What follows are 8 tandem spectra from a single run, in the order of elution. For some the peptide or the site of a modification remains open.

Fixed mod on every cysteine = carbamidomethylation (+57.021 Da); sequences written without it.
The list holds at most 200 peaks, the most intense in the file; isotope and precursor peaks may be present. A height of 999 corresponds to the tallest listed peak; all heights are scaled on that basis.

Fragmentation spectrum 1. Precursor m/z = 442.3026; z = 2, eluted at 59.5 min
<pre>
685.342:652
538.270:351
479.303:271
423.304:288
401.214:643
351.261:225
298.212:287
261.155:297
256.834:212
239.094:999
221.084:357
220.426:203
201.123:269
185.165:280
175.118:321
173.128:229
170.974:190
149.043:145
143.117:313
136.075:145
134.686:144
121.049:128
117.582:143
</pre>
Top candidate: no peptide assigned

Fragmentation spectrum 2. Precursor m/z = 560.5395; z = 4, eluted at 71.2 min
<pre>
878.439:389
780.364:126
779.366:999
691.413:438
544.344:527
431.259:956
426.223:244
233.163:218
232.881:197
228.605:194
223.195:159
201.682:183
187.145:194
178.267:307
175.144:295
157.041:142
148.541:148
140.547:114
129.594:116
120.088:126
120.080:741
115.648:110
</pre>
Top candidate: unidentified

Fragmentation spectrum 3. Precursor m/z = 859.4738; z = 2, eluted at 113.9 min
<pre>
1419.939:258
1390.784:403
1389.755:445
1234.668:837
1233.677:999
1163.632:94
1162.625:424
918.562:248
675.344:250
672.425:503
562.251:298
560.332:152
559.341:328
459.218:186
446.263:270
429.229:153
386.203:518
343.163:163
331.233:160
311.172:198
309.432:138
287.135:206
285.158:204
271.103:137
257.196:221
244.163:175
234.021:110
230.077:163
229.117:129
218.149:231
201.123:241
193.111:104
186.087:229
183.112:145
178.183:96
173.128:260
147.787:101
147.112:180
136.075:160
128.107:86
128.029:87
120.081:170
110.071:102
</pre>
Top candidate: unknown

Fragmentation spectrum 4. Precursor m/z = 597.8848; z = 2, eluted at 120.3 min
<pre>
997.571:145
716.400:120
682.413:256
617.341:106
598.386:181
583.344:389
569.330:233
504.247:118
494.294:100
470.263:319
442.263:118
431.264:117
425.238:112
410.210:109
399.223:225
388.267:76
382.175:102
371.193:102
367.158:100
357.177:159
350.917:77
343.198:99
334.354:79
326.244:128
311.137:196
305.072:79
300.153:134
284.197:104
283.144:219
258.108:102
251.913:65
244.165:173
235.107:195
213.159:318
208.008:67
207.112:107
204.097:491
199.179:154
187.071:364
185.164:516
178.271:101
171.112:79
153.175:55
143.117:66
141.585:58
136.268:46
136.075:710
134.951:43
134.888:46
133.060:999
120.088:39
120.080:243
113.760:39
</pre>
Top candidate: no reliable match

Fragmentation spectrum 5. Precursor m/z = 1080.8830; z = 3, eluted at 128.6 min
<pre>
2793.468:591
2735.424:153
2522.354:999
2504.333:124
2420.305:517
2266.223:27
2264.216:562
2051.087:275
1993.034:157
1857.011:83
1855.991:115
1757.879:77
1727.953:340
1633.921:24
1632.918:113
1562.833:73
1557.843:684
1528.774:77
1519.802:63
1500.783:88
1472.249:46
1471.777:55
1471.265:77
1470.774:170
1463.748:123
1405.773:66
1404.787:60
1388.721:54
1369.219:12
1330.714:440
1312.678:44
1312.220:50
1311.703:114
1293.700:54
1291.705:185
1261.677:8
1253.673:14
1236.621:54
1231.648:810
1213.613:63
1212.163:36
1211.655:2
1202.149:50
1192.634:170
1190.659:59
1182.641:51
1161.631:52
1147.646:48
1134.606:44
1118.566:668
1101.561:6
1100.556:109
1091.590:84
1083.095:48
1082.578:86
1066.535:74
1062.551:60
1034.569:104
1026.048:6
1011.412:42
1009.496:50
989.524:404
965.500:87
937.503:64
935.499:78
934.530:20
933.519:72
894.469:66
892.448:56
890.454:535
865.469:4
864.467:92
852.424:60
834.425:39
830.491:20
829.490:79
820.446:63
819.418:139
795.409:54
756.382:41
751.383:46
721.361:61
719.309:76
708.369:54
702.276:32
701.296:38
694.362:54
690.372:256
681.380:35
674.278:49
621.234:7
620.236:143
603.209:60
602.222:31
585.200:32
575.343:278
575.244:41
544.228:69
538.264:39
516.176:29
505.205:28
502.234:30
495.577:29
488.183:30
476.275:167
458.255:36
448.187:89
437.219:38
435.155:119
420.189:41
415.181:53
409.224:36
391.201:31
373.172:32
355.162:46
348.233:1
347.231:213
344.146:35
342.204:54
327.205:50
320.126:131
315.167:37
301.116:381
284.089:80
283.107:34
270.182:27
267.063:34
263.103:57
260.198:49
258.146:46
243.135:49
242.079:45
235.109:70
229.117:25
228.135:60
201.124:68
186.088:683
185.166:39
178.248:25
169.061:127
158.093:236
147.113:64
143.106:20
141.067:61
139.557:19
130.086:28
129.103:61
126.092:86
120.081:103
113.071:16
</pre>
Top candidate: no reliable match

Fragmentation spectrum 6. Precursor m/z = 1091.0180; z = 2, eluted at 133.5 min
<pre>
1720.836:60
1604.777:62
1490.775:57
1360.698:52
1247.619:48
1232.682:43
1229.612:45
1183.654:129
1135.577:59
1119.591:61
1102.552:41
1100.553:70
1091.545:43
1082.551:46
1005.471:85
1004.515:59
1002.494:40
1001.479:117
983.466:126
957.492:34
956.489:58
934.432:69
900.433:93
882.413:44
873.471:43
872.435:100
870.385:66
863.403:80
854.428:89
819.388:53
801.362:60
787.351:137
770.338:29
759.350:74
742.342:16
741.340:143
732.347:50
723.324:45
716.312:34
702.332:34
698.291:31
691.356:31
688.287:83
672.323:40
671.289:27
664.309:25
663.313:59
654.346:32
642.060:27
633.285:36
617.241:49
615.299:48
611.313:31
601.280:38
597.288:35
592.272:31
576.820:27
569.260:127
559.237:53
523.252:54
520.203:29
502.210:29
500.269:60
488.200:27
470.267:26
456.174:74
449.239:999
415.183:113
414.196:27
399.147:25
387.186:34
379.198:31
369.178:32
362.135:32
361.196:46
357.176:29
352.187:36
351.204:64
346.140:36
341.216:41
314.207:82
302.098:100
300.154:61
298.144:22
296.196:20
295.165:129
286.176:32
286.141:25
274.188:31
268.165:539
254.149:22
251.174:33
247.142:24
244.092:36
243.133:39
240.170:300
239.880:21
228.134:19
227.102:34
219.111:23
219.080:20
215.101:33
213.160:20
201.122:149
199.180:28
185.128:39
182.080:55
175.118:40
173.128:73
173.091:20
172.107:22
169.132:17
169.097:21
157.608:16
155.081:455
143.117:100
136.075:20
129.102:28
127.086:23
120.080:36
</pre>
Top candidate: no confident match

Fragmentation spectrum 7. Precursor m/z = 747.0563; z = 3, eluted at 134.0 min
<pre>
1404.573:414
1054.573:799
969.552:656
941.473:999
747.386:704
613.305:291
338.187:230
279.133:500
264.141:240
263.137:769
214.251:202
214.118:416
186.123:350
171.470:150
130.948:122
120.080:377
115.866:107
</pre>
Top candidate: none found

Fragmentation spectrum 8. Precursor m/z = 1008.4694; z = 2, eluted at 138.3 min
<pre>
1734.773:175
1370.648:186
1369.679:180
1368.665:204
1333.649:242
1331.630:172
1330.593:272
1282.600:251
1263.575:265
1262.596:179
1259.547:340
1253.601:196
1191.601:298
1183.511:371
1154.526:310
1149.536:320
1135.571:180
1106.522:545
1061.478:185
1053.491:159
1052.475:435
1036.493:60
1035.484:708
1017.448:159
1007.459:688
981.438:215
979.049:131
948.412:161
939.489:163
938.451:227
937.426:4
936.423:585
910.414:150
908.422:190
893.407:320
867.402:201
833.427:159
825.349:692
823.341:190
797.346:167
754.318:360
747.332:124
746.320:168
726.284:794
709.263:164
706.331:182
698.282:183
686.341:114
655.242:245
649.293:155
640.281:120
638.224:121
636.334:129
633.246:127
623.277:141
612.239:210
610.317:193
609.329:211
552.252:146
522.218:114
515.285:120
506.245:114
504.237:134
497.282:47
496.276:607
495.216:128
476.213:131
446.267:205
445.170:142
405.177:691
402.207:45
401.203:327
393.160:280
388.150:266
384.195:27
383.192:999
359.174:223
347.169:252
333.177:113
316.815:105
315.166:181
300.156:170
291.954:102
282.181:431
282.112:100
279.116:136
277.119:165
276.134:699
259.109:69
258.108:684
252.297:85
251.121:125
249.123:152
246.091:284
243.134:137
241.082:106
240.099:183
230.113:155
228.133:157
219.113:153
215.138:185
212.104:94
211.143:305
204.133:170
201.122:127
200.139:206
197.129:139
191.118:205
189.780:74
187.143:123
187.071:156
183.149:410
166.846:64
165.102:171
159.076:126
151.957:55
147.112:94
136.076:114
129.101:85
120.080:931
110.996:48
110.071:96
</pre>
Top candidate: no peptide assigned

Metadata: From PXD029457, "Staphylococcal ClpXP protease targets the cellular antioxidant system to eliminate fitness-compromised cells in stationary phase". Material from Staphylococcus aureus was analysed. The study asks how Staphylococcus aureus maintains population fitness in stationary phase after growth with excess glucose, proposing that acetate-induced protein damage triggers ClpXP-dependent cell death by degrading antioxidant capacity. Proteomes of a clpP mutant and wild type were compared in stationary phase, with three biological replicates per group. 100 µg protein reduced (DTT), alkylated (iodoacetamide), trypsin digested, C18 cleaned; 500 ng on 50 cm PepMap C18 nanoLC, 155 min gradient; Orbitrap Fusion Lumos DDA, HCD, MS1 120k, MS2 30k. The peptides result from digestion with trypsin. MS used: Orbitrap Fusion Lumos.